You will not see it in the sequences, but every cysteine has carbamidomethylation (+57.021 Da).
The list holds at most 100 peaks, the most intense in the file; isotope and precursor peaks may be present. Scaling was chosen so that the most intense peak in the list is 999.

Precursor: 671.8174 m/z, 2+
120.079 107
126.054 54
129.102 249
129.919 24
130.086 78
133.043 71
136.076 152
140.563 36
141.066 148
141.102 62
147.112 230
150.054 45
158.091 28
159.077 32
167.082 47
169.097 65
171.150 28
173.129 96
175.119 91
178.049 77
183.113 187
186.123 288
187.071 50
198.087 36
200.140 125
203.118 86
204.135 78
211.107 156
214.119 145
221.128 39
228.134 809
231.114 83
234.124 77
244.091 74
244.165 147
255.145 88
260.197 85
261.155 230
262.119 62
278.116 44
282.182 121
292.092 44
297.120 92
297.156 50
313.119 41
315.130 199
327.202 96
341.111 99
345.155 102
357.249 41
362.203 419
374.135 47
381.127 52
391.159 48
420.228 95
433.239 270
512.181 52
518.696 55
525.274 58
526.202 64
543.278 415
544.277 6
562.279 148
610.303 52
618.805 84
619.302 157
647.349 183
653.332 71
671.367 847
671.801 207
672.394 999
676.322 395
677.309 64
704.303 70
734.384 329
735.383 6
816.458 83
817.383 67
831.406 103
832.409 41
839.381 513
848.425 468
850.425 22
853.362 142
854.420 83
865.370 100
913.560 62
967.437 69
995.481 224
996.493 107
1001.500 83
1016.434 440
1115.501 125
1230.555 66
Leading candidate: INVYYNEAS[Formyl]GGK (confidence 85%)
Modified residues: formylation on S9
Share of listed intensity explained: 27%
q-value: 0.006
Residues whose order the peaks leave open: I1-N2, N6-S9
Identified fragments:
147.112,y_1
204.135,y_2
261.155,y_3
853.362,y_8
1016.434,y_9
1115.501,y_10
228.134,b_2
327.202,b_3
653.332,b_5
129.102,y_1-H2O
130.086,y_1-NH3
186.123,y_2-H2O
211.107,b_2-NH3
200.140,a_2
244.091,internal AS[Formyl]G
297.120,internal NEA-H2O
315.130,internal NEA
136.076,Y immonium

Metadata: Sample conditions: organism: Lepyronia quadrangularis; material: spermatostyles (pooled from several males); extract: SDS-PAGE gel slice, in-gel tryptic digest; fraction: gel slice 2. Protease for the digest: trypsin. What were the spectra measured on? Orbitrap Fusion Lumos.